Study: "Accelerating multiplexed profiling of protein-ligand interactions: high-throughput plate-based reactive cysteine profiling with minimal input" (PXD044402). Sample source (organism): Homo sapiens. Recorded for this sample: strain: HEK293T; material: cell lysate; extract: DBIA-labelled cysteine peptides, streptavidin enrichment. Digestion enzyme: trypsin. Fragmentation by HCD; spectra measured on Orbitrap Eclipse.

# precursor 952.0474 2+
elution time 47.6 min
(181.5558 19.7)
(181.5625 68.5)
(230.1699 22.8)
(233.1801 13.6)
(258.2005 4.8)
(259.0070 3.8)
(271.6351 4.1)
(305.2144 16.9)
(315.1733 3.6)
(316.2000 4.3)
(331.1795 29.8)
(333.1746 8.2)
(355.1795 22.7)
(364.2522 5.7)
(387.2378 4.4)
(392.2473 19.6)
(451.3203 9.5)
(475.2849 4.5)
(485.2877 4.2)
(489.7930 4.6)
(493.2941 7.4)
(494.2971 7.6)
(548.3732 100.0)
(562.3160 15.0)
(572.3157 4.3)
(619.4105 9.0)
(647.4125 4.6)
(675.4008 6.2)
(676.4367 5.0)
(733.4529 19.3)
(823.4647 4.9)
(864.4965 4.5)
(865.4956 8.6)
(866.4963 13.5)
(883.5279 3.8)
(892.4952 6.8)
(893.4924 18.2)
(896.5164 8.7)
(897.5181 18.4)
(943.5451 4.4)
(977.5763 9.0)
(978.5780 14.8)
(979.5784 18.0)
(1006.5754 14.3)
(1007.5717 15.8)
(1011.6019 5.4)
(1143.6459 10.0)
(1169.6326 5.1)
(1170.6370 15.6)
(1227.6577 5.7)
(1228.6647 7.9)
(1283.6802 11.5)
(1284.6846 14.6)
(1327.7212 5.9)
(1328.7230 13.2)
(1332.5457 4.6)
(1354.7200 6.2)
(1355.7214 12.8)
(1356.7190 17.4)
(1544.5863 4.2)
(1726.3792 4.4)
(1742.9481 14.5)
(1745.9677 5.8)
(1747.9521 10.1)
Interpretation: LK(tmtpro)STC(cam)IYGGAPK(tmtpro) (prob. 90%)
Mods: a TMTpro tag on K2, carbamidomethylation on C5 and a TMTpro tag on K12
Elemental formula: C73[13C]14H145N17[15N]4O23S
Calculated mass: 1902.0894 Da
Mass error: -4.8 ppm
Explained intensity: 34%
Bonds covered: 7 of 11
Order not shown by the fragments: L1-T4, C5-I6
Assigned peaks:
tag ion 305.2144
y1 451.3203
y2 548.3732
y3 619.4105
y4 676.4367
y5 733.4529
y6 896.5164
prec-NH3++ 943.5451
b6 1007.5717
y8 1169.6326
b7 1170.6370
b8 1227.6577
b8 M+1 1228.6647
b9 1284.6846
b10 1355.7214
b10 M+1 1356.7190